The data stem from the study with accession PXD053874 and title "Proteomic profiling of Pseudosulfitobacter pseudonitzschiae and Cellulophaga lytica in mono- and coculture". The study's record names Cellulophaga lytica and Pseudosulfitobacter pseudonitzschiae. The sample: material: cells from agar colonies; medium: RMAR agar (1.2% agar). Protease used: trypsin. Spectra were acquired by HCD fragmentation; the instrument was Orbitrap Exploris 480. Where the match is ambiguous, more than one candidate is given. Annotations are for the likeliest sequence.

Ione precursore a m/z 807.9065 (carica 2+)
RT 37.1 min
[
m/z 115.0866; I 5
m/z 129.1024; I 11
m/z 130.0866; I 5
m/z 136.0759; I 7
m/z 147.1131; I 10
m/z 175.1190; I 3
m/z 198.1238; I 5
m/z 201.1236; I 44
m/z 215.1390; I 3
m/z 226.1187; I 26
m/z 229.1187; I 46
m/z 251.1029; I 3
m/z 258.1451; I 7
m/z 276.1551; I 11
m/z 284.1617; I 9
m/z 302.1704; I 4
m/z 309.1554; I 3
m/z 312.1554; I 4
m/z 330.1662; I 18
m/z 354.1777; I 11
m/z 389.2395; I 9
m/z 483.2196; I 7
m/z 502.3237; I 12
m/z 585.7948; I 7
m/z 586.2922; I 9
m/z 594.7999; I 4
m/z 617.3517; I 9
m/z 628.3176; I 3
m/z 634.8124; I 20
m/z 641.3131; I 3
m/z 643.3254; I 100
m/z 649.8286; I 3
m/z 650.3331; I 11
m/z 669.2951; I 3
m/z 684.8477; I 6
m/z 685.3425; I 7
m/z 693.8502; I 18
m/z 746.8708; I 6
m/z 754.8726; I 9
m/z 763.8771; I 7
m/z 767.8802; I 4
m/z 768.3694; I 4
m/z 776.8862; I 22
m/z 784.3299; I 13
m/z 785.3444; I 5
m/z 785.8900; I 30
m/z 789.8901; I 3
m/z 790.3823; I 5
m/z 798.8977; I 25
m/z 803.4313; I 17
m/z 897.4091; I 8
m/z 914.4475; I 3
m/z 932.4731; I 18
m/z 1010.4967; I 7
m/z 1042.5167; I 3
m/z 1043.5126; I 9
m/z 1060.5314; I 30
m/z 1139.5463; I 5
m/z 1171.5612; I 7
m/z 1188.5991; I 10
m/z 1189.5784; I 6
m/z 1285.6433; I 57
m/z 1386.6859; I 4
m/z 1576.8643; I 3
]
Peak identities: 147.1131 -> y1, 276.1551 -> y2, 389.2395 -> y3, 502.3237 -> y4, 617.3517 -> y5, 803.4313 -> y6, 932.4731 -> y7, 1060.5314 -> y8, 1188.5991 -> y9, 594.7999 -> y9++, 1285.6433 -> y10, 643.3254 -> y10++, 1386.6859 -> y11, 693.8502 -> y11++, 229.1187 -> b2, 330.1662 -> b3, 129.1024 -> y1-H2O, 130.0866 -> y1-NH3, 258.1451 -> y2-H2O, 1042.5167 -> y8-H2O, 1043.5126 -> y8-NH3, 1171.5612 -> y9-NH3, 585.7948 -> y9-H2O++, 634.8124 -> y10-NH3++, 684.8477 -> y11-H2O++, 685.3425 -> y11-NH3++, 312.1554 -> b3-H2O, 201.1236 -> a2, 302.1704 -> a3, 798.8977 -> prec-H2O++, 198.1238 -> int(PQ-CO), 215.1390 -> int(LT), 226.1187 -> int(PQ), 354.1777 -> int(PQQ), 483.2196 -> int(PQQE), 669.2951 -> int(PQQEW), 784.3299 -> int(PQQEWD), 586.2922 -> y9-H2O++ 13C
Peptide call: DLTPQQEWDLLEK - 0.99
Modifications: none; Molecular formula: C72H111N17O25; Monoisotopic mass: 1613.7937 Da; Neutral mass: 1613.798 Da; Residues whose order the peaks leave open: D1-L2